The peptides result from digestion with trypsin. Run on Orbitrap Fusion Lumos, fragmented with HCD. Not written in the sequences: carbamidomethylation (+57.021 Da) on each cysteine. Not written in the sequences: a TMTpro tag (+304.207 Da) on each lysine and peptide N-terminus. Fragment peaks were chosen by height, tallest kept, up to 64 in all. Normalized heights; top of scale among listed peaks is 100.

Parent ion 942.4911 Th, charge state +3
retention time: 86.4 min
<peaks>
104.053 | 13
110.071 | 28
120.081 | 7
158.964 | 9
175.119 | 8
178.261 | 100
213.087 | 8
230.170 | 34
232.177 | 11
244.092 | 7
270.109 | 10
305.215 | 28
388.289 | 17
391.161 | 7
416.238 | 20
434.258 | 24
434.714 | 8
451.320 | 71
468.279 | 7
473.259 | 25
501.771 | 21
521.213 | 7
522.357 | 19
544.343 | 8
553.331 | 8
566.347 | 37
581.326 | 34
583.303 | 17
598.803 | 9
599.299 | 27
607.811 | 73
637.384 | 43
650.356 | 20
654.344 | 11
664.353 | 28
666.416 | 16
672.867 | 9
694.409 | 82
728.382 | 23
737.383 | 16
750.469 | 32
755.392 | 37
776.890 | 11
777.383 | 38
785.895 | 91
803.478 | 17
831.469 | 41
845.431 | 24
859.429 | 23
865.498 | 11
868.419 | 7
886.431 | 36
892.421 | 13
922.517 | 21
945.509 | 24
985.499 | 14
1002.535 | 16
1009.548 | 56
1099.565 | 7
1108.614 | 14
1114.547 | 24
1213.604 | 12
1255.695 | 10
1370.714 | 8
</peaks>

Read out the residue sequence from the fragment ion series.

A neutral mass of 2824.451 Da follows from the precursor at m/z 942.4911 with charge 3+.

Take water plus a proton (19.018) as the start and read the y series from the C-terminus:
y1 451.320: +432.302 = K(+304.21)
y2 566.347: +115.027 = D
y3 637.384: +71.037 = A
y4 750.469: +113.085 = L/I
y5 865.498: +115.029 = D
y6 922.517: +57.019 = G
y7 1009.548: +87.031 = S
y8 1108.614: +99.066 = V
y9 1255.695: +147.081 = F
y10 1370.714: +115.019 = D
Intact peptide (MH+) less the final y ion: 1454.74 = a gap of unknown composition

From the N-terminus, the b series, with one proton (1.007) as its origin:
b1 434.258: +433.251 = E with the terminal +304.21
b2 581.326: +147.068 = F
b3 694.409: +113.083 = L/I
b4 831.469: +137.060 = H
b5 945.509: +114.040 = N
b6 1002.535: +57.026 = G

From b 1002.535, y 1370.714 and the neutral mass: 453.22 = a gap of unknown composition

Partial sequence: EFLHNG(453.22 Da)DFVSGDLADK. Mass does not tell L from I, so L stands for either.

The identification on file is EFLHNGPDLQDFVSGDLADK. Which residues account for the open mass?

The gap of 453.22 is PDLQ, calculated 453.222.
Total: 2824.453 Da calculated, 2824.451 Da from the precursor.

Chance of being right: 99%
Peak labels:
m/z 451.320: y1
m/z 566.347: y2
m/z 637.384: y3
m/z 750.469: y4
m/z 865.498: y5
m/z 922.517: y6
m/z 1009.548: y7
m/z 1108.614: y8
m/z 1255.695: y9
m/z 1370.714: y10
m/z 434.258: b1
m/z 581.326: b2
m/z 694.409: b3
m/z 831.469: b4
m/z 416.238: b4^2
m/z 945.509: b5
m/z 473.259: b5^2
m/z 1002.535: b6
m/z 501.771: b6^2
m/z 607.811: b8^2
m/z 664.353: b9^2
m/z 728.382: b10^2
m/z 785.895: b11^2
m/z 859.429: b12^2
m/z 985.499: b6-NH3
m/z 598.803: b8-H2O^2
m/z 599.299: b8-NH3^2
m/z 776.890: b11-H2O^2
m/z 777.383: b11-NH3^2
m/z 553.331: a2
m/z 666.416: a3
m/z 803.478: a4
m/z 213.087: internal PD
m/z 244.092: internal QD
m/z 270.109: internal GPD
m/z 391.161: internal QDF
m/z 110.071: immonium H
m/z 120.081: immonium F
m/z 305.215: intact tag